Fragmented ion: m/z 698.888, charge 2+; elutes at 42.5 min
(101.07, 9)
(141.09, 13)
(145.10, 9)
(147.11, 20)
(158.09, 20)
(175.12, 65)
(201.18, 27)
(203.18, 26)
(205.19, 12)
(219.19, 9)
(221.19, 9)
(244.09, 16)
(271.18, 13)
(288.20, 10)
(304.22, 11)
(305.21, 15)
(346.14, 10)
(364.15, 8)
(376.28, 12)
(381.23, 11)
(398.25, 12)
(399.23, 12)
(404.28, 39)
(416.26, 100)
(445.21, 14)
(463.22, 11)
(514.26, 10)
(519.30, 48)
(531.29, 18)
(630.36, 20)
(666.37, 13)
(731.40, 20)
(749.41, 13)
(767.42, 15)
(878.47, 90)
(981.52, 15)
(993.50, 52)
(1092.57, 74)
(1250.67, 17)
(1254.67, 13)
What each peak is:
175.12  y1 +R
288.20  y2 +I
416.26  y3 +Q
531.29  y4 +D
630.36  y5 +V
731.40  y6 +T
878.47  y7 +F
993.50  y8 +N[+0.9840]
404.28  b1 +[+304.2054]-V
519.30  b2 +N[+0.9840]
666.37  b3 +F
767.42  b4 +T
981.52  b6 +VD
158.09  y1-NH3
271.18  y2-NH3
398.25  y3-H2O
399.23  y3-NH3
514.26  y4-NH3
749.41  b4-H2O
376.28  a1
244.09  internal-DQ
346.14  internal-N[+0.9840]FT-H2O
364.15  internal-N[+0.9840]FT
463.22  internal-N[+0.9840]FTV
101.07  imm(Q)
Likeliest peptide: [+304.2054]-VN[+0.9840]FTVDQIR
Probability correct: 99%
Elemental formula: C55[13C]7H101N16[15N]O19; Monoisotopic mass: 1395.7665 Da; Explained intensity: 70%; Cleavages seen: 8 of 8; Observed mass: 1395.761 Da

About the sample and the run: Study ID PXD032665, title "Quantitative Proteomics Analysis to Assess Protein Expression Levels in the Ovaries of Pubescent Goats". Biological source: Capra hircus. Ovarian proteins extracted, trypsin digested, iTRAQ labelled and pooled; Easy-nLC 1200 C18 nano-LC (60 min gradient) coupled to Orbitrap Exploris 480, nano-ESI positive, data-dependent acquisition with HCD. Sample details: strain: Anhui white goat; material: ovary; itraq mix: prepubertal and pubertal ovaries. Digestion was done with trypsin.